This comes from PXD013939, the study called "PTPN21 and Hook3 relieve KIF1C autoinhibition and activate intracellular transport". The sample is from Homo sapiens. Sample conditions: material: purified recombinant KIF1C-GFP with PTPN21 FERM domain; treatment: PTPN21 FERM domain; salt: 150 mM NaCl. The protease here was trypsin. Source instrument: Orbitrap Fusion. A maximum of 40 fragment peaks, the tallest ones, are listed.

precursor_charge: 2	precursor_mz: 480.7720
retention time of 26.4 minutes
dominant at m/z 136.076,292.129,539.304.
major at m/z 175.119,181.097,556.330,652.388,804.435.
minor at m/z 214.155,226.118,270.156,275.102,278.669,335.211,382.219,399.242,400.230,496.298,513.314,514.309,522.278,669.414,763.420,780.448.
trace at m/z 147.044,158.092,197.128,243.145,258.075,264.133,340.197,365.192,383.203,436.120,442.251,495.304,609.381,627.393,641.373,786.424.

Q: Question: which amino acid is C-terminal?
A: Arginine, i.e. R.

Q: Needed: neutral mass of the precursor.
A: The neutral mass is 959.529 Da, from (m/z − 1.00728) × 2.

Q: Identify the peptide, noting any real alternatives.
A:
  YQIPQRR | 95%

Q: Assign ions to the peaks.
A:
y1 175.119
y4 556.330
y4++ 278.669
y5 669.414
y5++ 335.211
y6++ 399.242
b2 292.129
b6 786.424
y1-NH3 158.092
y3-NH3 442.251
y4-NH3 539.304
y4-NH3++ 270.156
y5-NH3 652.388
y6-NH3 780.448
b2-NH3 275.102
a2 264.133
int PQ 226.118
int PQR 382.219
int IPQR 495.304
immonium Y 136.076

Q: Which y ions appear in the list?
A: y1, y4, y5 and y6.

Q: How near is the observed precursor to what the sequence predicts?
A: Theoretical m/z 480.7723; mass error -0.7 ppm.

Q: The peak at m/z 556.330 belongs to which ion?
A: What appears at m/z 556.330 is y4, namely the last 4 residues (PQRR), charge 1+.

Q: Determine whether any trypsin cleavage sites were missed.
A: The count is 1, after R6.